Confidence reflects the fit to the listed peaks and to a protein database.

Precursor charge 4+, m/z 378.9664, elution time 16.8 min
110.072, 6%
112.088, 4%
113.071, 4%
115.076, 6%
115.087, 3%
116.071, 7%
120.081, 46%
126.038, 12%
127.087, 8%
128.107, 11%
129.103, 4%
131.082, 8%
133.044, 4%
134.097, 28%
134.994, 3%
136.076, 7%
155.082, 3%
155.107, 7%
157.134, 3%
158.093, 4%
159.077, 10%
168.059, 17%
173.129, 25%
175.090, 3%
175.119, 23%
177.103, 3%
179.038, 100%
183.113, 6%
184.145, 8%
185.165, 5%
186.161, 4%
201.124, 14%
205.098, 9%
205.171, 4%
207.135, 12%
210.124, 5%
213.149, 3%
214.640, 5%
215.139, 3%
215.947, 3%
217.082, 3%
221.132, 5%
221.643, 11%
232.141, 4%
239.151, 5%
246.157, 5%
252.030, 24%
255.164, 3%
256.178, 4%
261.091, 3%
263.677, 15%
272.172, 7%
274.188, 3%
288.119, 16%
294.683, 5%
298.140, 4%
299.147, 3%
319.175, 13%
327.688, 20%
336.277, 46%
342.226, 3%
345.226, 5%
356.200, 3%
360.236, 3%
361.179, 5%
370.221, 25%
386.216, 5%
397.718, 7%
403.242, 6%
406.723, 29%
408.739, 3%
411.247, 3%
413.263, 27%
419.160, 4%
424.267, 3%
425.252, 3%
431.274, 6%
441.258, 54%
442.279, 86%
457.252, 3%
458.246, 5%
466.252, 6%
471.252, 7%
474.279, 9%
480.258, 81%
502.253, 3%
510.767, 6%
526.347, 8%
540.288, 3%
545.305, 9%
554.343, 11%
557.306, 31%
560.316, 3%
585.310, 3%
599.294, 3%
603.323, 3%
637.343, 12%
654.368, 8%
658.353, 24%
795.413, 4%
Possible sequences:
1. VRNAIFGTPERPR [0.99]
Modified residues: none
Chemical formula: C66H109N23O18
Cleavages seen: 9 of 12
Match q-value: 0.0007
Protein match: Large ribosomal subunit protein uL18 (rplR, A0A0S4KYG6)
Species: Candidatus Nitrospira
Stretches of unproven order: V1-R2, G7-T8, P9-E10
Peak assignments: 175.12 -> y1 | 272.17 -> y2 | 214.64 -> y3(2+) | 654.37 -> y5 | 327.69 -> y5(2+) | 406.72 -> y7(2+) | 480.26 -> y8(2+) | 256.18 -> b2 | 370.22 -> b3 | 441.26 -> b4 | 221.13 -> b4(2+) | 554.34 -> b5 | 158.09 -> y1-NH3 | 411.25 -> y3-NH3 | 540.29 -> y4-NH3 | 637.34 -> y5-NH3 | 319.18 -> y5-NH3(2+) | 795.41 -> y7-NH3 | 397.72 -> y7-H2O(2+) | 471.25 -> y8-H2O(2+) | 239.15 -> b2-NH3 | 177.10 -> b3-NH3(2+) | 342.23 -> a3 | 413.26 -> a4 | 526.35 -> a5 | 112.09 -> imm. R-NH3 | 120.08 -> imm. F | 215.14 -> y3(2+) 13C

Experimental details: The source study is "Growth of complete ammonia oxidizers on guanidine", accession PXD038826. Biological source: Candidatus Nitrospira inopinata. Protein cleavage by trypsin. MS instrument: Q Exactive HF | fragmentation: HCD.